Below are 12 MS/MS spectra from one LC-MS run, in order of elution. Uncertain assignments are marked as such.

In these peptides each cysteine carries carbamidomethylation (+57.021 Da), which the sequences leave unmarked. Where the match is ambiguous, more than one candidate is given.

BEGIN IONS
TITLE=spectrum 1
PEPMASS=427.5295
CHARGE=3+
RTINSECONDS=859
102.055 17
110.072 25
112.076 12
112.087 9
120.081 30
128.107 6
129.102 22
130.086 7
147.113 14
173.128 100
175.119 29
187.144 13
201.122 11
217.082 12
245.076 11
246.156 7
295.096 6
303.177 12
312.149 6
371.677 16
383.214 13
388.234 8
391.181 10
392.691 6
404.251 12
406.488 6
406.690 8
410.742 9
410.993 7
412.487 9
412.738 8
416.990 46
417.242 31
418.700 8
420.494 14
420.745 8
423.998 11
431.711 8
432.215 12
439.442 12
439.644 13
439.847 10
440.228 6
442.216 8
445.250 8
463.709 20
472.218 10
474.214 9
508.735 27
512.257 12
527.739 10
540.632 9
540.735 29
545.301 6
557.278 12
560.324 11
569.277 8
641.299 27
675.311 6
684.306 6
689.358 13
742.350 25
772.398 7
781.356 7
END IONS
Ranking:
  SLDEM[Oxidation]EKQ[Deamidated]QR (prob. 90%)
  SLDEM[Oxidation]EKQQ[Deamidated]R (prob. 5%)
These differ only in where the modification sits.
Mods: oxidation on M5 and deamidation on Q8
Elemental formula: C50H85N15O22S
Precursor error: -3.7 ppm
Share of listed intensity explained: 31%
Cleavages seen: 6 of 9
Source protein: Splicing factor, proline- and glutamine-rich (Sfpq, Q8VIJ6)
Organism: Mus musculus
Precursor neutral mass: 1279.567 Da
Order not fixed by the main ion series: S1-L2, D3-E4, E6-K7
Interpreted peaks (best match): 102.06: immonium E; 112.09: immonium R-NH3; 173.13: a2; 175.12: y1; 201.12: b2; 303.18: y2; 418.70: y6^2; 432.22: y3; 474.21: y7-H2O^2; 508.74: y8-CH4SO^2; 540.74: y8^2; 689.36: y5; 772.40: y6-CH4SO

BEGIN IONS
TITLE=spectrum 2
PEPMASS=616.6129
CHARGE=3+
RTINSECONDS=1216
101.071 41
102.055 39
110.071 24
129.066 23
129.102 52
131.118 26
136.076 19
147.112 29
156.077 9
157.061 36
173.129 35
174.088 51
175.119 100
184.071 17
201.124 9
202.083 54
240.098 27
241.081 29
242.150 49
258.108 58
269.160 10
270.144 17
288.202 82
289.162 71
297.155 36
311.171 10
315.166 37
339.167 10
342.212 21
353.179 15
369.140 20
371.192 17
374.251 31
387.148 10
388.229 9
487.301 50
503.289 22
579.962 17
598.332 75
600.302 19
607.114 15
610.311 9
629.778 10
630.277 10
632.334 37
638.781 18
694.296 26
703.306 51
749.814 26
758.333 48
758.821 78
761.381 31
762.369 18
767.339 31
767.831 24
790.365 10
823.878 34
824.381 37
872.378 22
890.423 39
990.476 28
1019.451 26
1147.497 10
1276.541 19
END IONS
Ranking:
  NSLQEQ[Deamidated]QEEEEEARK (prob. 55%)
  NSLQEQQ[Deamidated]EEEEEARK (prob. 40%)
These differ only in where the modification sits.
Source protein: Myosin-10 (Myh10, Q61879)
Organism: Mus musculus
Precursor neutral mass: 1846.817 Da
Interpreted peaks (best match): 101.07: immonium Q; 102.06: immonium E; 129.10: y1-H2O; 147.11: y1; 174.09: a2; 184.07: b2-H2O; 202.08: b2; 297.16: b3-H2O; 315.17: b3; 353.18: internal LQE-H2O; 369.14: internal QEQ[Deamidated]-H2O; 371.19: internal LQE; 374.25: y3; 387.15: internal QEQ[Deamidated]; 503.29: y4; 629.78: y10-H2O^2; 630.28: y10-NH3^2; 632.33: y5; 638.78: y10^2; 694.30: y11-H2O^2; 703.31: y11^2; 758.33: y12-H2O^2; 758.82: y12-NH3^2; 761.38: y6; 767.34: y12^2; 823.88: y13^2; 824.38: y13^2+i; 890.42: y7; 1019.45: y8; 1276.54: y10

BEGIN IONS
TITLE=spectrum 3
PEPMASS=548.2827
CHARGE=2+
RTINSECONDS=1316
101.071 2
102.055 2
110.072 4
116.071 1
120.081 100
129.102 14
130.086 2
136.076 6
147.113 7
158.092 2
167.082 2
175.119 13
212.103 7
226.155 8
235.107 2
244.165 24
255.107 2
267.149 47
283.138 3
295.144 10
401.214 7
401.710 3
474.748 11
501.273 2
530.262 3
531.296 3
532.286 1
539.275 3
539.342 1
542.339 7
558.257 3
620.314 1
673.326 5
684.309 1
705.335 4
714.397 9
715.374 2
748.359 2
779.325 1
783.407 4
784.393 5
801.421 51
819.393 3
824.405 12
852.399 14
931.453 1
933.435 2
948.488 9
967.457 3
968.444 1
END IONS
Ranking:
  FFSGDR[Methyl]GAPK (prob. 85%)
Mods: methylation on R6
Elemental formula: C50H74N14O14
Precursor error: -0.0 ppm
Share of listed intensity explained: 78%
Cleavages seen: 5 of 9
Source protein: Myelin basic protein (Mbp, P04370)
Organism: Mus musculus
Precursor neutral mass: 1094.551 Da
Order not fixed by the main ion series: S3-D5, R6-A8
Interpreted peaks: 120.08: immonium F; 129.10: y1-H2O; 130.09: y1-NH3; 147.11: y1; 226.16: y2-H2O; 235.11: internal FS; 244.17: y2; 267.15: a2; 295.14: b2; 401.21: y8^2; 474.75: y9^2; 539.28: parent-H2O^2; 542.34: y5; 783.41: y8-H2O; 784.39: y8-NH3; 801.42: y8; 824.41: a8; 852.40: b8; 948.49: y9

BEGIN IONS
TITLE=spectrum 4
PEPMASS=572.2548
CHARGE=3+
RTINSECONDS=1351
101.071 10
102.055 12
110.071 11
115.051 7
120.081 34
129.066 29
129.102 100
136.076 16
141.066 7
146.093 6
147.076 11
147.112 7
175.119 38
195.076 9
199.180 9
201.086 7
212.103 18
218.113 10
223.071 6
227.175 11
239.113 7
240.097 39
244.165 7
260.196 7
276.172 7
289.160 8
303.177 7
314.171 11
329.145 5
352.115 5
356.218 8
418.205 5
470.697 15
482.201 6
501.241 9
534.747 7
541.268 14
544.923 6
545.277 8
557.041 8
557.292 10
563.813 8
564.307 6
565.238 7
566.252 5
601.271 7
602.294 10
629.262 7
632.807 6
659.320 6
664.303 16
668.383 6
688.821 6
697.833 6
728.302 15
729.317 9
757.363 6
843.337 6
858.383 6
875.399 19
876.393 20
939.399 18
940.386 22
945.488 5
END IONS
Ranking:
  QQEGGFKPN[Deamidated]YM[Oxidation]ENR (prob. 99%)
Mods: deamidation on N9 and oxidation on M11
Elemental formula: C72H107N21O26S
Precursor error: +0.5 ppm
Share of listed intensity explained: 37%
Cleavages seen: 8 of 13
Source protein: Paraspeckle component 1 (Pspc1, Q8R326)
Organism: Mus musculus
Precursor neutral mass: 1713.743 Da
Order not fixed by the main ion series: Q1-F6
Interpreted peaks: 101.07: a1; 102.06: immonium E; 120.08: immonium F; 136.08: immonium Y; 175.12: y1; 239.11: b2-H2O; 240.10: b2-NH3; 289.16: y2; 418.21: y3; 470.70: y7^2; 482.20: b5-H2O; 501.24: y4-CH4SO; 534.75: y8^2; 565.24: y4; 566.25: parent-H2O^3; 629.26: b6-H2O; 664.30: y5-CH4SO; 728.30: y5; 757.36: b7-H2O; 843.34: y6; 940.39: y7

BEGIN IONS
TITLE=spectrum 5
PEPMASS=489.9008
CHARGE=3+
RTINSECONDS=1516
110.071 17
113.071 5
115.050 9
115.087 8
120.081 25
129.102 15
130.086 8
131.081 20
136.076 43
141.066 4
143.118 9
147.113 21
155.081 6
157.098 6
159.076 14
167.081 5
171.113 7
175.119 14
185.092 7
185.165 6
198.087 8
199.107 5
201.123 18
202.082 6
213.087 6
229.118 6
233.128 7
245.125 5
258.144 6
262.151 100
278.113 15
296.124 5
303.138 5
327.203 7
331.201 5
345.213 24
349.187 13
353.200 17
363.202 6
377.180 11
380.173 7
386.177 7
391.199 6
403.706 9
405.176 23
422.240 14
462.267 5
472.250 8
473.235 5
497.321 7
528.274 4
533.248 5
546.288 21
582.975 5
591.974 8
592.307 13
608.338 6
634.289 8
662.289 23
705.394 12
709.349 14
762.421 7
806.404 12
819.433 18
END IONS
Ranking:
  GGN[Deamidated]RFEPYSNPTK (prob. 90%)
Mods: deamidation on N3
Elemental formula: C64H94N18O22
Precursor error: +1.1 ppm
Share of listed intensity explained: 34%
Cleavages seen: 8 of 12
Source protein: Heterogeneous nuclear ribonucleoprotein M (Hnrnpm, Q9D0E1)
Organism: Mus musculus
Precursor neutral mass: 1466.681 Da
Order not fixed by the main ion series: N3-R4, S9-N10, P11-T12
Interpreted peaks: 115.05: b2; 120.08: immonium F; 129.10: y1-H2O; 130.09: y1-NH3; 136.08: immonium Y; 147.11: y1; 202.08: a3; 327.20: y3-H2O; 345.21: y3; 380.17: b7^2; 386.18: b4; 403.71: y7^2; 528.27: y5-H2O; 533.25: b5; 546.29: y5; 662.29: b6; 709.35: y6; 806.40: y7

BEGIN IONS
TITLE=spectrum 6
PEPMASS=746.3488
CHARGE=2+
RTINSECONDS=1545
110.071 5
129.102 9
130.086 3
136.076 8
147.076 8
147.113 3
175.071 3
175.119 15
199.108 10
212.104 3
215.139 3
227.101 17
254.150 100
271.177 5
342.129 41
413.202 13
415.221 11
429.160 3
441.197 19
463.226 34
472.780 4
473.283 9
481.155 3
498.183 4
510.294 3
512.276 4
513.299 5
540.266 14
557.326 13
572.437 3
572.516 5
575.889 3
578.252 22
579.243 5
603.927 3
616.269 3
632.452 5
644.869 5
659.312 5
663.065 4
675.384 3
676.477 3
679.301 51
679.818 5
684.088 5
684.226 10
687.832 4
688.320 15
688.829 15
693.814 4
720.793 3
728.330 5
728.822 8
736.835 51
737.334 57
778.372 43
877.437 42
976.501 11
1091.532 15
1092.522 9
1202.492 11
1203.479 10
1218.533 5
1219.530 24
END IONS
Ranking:
  SSPEDVVVTN[Deamidated]SSNR (prob. 95%)
Mods: deamidation on N10
Elemental formula: C59H98N18O27
Precursor error: -1.2 ppm
Share of listed intensity explained: 40%
Cleavages seen: 9 of 13
Source protein: Ankyrin-2 (Ank2, Q8C8R3)
Organism: Mus musculus
Precursor neutral mass: 1490.683 Da
Order not fixed by the main ion series: P3-E4, S11-N13
Interpreted peaks: 147.08: a2; 175.07: b2; 175.12: y1; 342.13: internal PED; 415.22: internal VVTN[Deamidated]; 429.16: internal SPED; 441.20: internal PEDV; 463.23: y4; 498.18: b5-H2O; 540.27: internal PEDVV; 578.25: y5; 659.31: y12^2; 679.30: y6; 778.37: y7; 877.44: y8; 976.50: y9; 1091.53: y10

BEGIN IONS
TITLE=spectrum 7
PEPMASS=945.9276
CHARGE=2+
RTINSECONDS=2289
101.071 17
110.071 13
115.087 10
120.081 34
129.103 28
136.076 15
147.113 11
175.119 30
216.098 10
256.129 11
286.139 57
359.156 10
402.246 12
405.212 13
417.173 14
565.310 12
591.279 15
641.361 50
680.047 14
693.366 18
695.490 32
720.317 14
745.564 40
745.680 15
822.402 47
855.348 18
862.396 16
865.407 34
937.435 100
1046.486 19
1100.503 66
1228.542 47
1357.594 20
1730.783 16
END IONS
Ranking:
  VADFTEQYN[Deamidated]EQYGAVR (prob. 99%)
Mods: deamidation on N9
Elemental formula: C83H119N21O30
Precursor error: -1.3 ppm
Share of listed intensity explained: 55%
Cleavages seen: 10 of 15
Source protein: RNA-binding protein 4B (Rbm4b, Q8VE92)
Organism: Mus musculus
Precursor neutral mass: 1889.841 Da
Order not fixed by the main ion series: V1-D3, F4-T5, G13-V15
Interpreted peaks: 101.07: immonium Q; 120.08: immonium F; 136.08: immonium Y; 175.12: y1; 286.14: b3; 359.16: internal TEQ; 402.25: y4; 565.31: y5; 693.37: y6; 822.40: y7; 937.44: y8; 1100.50: y9; 1228.54: y10; 1357.59: y11

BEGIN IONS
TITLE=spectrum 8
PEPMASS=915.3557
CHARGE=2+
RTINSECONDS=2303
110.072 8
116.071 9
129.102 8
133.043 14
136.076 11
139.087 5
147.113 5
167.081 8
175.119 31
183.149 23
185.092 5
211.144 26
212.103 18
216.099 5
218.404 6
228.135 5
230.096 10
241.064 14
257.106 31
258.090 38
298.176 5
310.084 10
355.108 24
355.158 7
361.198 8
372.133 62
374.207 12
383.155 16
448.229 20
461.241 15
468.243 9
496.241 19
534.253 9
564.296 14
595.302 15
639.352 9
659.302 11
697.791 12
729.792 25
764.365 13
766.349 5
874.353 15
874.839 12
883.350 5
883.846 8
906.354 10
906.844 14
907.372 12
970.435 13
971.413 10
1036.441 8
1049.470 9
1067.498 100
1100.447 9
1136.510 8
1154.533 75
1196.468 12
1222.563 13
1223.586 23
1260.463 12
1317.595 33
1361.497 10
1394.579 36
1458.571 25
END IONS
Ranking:
  CPNPTCENM[Oxidation]N[Deamidated]FSWR (prob. 65%)
  CPNPTCEN[Deamidated]M[Oxidation]NFSWR (prob. 30%)
These differ only in where the modification sits.
Precursor neutral mass: 1828.697 Da
Interpreted peaks (best match): 133.04: a1; 175.12: y1; 230.10: a2; 258.09: b2; 355.11: b3-NH3; 361.20: y2; 372.13: b3; 448.23: y3; 595.30: y4; 697.79: y11-CH4SO^2; 729.79: y11^2; 883.35: parent-CH4SO^2; 883.85: parent-CH4SO^2+i; 906.35: parent-H2O^2; 906.84: parent-NH3^2; 971.41: y7; 1036.44: y8-CH4SO; 1100.45: y8; 1260.46: y9; 1394.58: y11-CH4SO; 1458.57: y11

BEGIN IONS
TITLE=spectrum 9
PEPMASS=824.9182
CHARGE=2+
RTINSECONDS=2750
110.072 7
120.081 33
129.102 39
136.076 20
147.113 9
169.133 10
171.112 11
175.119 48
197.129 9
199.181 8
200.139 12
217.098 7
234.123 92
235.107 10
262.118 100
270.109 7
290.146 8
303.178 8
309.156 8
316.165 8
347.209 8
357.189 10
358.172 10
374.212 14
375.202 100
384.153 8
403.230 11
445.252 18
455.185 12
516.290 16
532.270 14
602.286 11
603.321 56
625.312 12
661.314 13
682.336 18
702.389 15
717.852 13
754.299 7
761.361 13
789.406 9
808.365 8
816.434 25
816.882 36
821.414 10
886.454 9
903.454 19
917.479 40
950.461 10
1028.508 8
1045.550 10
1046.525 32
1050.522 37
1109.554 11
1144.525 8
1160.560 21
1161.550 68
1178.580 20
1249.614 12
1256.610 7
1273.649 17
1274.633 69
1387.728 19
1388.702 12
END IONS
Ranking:
  NFILDQ[Deamidated]TNVSAAAQR (prob. 99%)
Mods: deamidation on Q6
Elemental formula: C70H113N21O25
Precursor error: +0.1 ppm
Share of listed intensity explained: 59%
Cleavages seen: 13 of 14
Source protein: Heterogeneous nuclear ribonucleoprotein U (Hnrnpu, Q8VEK3)
Organism: Mus musculus
Precursor neutral mass: 1647.822 Da
Order not fixed by the main ion series: N1-F2
Interpreted peaks: 120.08: immonium F; 175.12: y1; 234.12: a2; 262.12: b2; 303.18: y2; 347.21: a3; 357.19: b3-H2O; 358.17: b3-NH3; 374.21: y3; 375.20: b3; 445.25: y4; 516.29: y5; 603.32: b5; 702.39: y7; 816.43: y8; 917.48: y9; 1028.51: b9-H2O; 1046.53: b9; 1144.53: y11-NH3; 1161.55: y11; 1256.61: y12-H2O; 1274.63: y12; 1387.73: y13

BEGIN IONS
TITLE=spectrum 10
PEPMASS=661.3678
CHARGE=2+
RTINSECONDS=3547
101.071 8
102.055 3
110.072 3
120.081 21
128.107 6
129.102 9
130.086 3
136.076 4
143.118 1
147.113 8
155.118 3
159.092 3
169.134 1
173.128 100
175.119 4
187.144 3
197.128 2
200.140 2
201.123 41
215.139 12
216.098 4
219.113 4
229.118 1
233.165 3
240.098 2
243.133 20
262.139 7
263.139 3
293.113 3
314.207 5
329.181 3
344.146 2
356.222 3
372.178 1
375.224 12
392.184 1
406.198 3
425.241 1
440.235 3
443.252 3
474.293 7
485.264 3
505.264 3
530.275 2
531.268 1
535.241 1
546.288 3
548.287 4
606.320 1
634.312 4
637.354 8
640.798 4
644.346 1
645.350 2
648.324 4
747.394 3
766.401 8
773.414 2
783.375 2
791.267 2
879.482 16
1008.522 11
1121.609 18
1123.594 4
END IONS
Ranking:
  TVLELQ[Deamidated]YVLDK (prob. 99%)
Mods: deamidation on Q6
Elemental formula: C61H100N12O20
Precursor error: +2.5 ppm
Share of listed intensity explained: 73%
Cleavages seen: 9 of 10
Source protein: Caprin-1 (Caprin1, Q60865)
Organism: Mus musculus
Precursor neutral mass: 1320.721 Da
Order not fixed by the main ion series: T1-V2
Interpreted peaks: 102.06: immonium E; 129.10: y1-H2O; 130.09: y1-NH3; 136.08: immonium Y; 147.11: y1; 173.13: a2; 201.12: b2; 215.14: internal LE-CO; 229.12: internal LD; 243.13: internal LE; 262.14: y2; 263.14: internal YV; 293.11: internal Q[Deamidated]Y; 314.21: b3; 372.18: internal ELQ[Deamidated]; 375.22: y3; 392.18: internal Q[Deamidated]YV; 406.20: internal LQ[Deamidated]Y; 425.24: b4-H2O; 443.25: b4; 474.29: y4; 485.26: internal LELQ[Deamidated]; 505.26: internal LQ[Deamidated]YV; 535.24: internal ELQ[Deamidated]Y; 637.35: y5; 766.40: y6; 879.48: y7; 1008.52: y8; 1121.61: y9

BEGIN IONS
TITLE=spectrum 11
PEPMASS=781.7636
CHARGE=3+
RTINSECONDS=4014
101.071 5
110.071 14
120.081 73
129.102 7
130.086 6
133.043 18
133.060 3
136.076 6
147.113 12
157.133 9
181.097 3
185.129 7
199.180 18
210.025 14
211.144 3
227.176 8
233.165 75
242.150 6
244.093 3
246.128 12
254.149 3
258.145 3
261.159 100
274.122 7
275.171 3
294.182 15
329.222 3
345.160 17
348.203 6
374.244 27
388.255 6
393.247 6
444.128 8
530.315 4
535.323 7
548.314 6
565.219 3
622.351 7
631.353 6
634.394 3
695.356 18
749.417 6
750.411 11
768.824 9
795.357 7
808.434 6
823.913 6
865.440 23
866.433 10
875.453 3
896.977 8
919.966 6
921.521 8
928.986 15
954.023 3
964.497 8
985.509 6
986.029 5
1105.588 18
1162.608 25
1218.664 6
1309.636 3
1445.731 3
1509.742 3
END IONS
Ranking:
  FLIIPLHSLM[Oxidation]PTVN[Deamidated]QTQVFK (prob. 98%)
Mods: oxidation on M10 and deamidation on N14
Elemental formula: C110H175N25O29S
Precursor error: -0.8 ppm
Share of listed intensity explained: 69%
Cleavages seen: 14 of 19
Source protein: ATP-dependent DNA/RNA helicase DHX36 (Dhx36, Q8VHK9)
Organism: Mus musculus
Precursor neutral mass: 2342.269 Da
Order not fixed by the main ion series: F1-L2, P5-L6, S8-L9, P11-T12, T16-Q17
Interpreted peaks: 101.07: immonium Q; 110.07: immonium H; 120.08: immonium F; 129.10: y1-H2O; 130.09: y1-NH3; 147.11: y1; 199.18: internal LI-CO; 211.14: internal IP; 227.18: internal LI; 233.17: a2; 244.09: internal N[Deamidated]Q; 261.16: b2; 294.18: y2; 348.20: internal PLH; 374.24: b3; 393.25: y3; 548.31: internal PLHSL; 622.35: y5; 695.36: internal PLHSLM[Oxidation]; 750.41: y6; 823.91: y14^2; 865.44: y7; 896.98: y16-CH4SO^2; 919.97: y16-H2O^2; 928.99: y16^2; 964.50: y8; 985.51: y17^2; 1162.61: y10; 1309.64: y11; 1509.74: y13

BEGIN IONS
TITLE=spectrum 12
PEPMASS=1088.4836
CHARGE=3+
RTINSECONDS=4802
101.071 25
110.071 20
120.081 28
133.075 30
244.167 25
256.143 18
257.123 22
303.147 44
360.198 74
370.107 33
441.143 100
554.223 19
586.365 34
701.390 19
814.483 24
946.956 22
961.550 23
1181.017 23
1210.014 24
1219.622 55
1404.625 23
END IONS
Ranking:
  AGQSTEEEM[Oxidation]YN[Deamidated]NETAGPAFEEFLDLLGQR (prob. 35%)
  AGQSTEEEM[Oxidation]YNN[Deamidated]ETAGPAFEEFLDLLGQR (prob. 35%)
  AGQSTEEEM[Oxidation]YNNETAGPAFEEFLDLLGQR via the M+1 peak (prob. 20%)
Either deamidation, or the instrument picked a heavier isotope.
Source protein: Signal-induced proliferation-associated 1-like protein 2 (Sipa1l2, Q80TE4)
Organism: Mus musculus
Precursor neutral mass: 3262.429 Da
Interpreted peaks (best match): 101.07: a2; 120.08: immonium F; 257.12: b3; 360.20: y3; 586.37: y5; 701.39: y6; 814.48: y7; 946.96: y17^2; 961.55: y8; 1219.62: y10

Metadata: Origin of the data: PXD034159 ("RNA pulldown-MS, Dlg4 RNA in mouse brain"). Sample source (organism): Mus musculus. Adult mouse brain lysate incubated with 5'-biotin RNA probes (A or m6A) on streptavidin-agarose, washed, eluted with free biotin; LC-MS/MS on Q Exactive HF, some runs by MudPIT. Sample details: material: brain lysate; extract: RNA pulldown eluate (biotin elution). Proteins were subjected to digestion with trypsin. The data come from Q Exactive HF.